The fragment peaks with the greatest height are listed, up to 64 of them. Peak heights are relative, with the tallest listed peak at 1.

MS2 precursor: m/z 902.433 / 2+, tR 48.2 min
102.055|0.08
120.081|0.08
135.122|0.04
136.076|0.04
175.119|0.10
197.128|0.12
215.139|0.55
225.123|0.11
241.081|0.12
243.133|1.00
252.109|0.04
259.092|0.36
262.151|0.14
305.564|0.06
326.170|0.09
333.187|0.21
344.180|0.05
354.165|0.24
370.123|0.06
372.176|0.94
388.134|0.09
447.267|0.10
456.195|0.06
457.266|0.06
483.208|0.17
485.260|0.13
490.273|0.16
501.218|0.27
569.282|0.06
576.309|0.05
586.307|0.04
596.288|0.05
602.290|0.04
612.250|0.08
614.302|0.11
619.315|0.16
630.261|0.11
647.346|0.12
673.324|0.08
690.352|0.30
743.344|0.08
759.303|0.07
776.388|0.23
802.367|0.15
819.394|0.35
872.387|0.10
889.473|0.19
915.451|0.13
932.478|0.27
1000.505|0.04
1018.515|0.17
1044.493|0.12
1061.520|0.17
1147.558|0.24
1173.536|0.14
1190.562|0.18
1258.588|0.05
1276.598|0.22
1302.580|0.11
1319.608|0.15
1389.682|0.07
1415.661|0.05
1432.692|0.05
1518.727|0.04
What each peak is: 243.133 is b2; 372.176 is b3; 215.139 is a2; 259.092 is internal EE; 819.394 is y7; 690.352 is y6; 932.478 is y8; 501.218 is internal EELE; 354.165 is b3-18; 333.187 is y3; 1190.562 is y10; 1061.520 is y9; 619.315 is y5; 490.273 is y4; 802.367 is y7-17; 1319.608 is y11; 262.151 is y2; 1173.536 is y10-17; 485.260 is b4; 915.451 is y8-17; 1044.493 is y9-17; 241.081 is internal EE-18; 1302.580 is y11-17; 614.302 is b5; 225.123 is b2-18; 175.119 is y1; 872.387 is b7; 388.134 is internal EEE; 673.324 is y6-17; 102.055 is immonium E; 743.344 is b6; 457.266 is a4; 370.123 is internal EEE-18; 344.180 is a3; 1415.661 is y12-17; 1432.692 is y12; 596.288 is b5-18; 586.307 is a5; 602.290 is y5-17
Candidate: IEELEEEIEAER(+0.98)ASR
ID confidence: good
Modifications: citrullination on R12
Chemical formula: C74H122N20O32
Calculated mass: 1802.8534 Da
Matched intensity: 75%
Cleavages seen: 13 of 14
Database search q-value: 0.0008
Observed mass: 1802.851 Da
Order not shown by the fragments: I1-E2

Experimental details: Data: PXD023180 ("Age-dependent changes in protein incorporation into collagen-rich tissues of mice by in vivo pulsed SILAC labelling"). Origin (species): Mus musculus. Experimental condition: treatment: pulsed SILAC heavy lysine diet. enzyme=trypsin. Note that fragmentation was by HCD.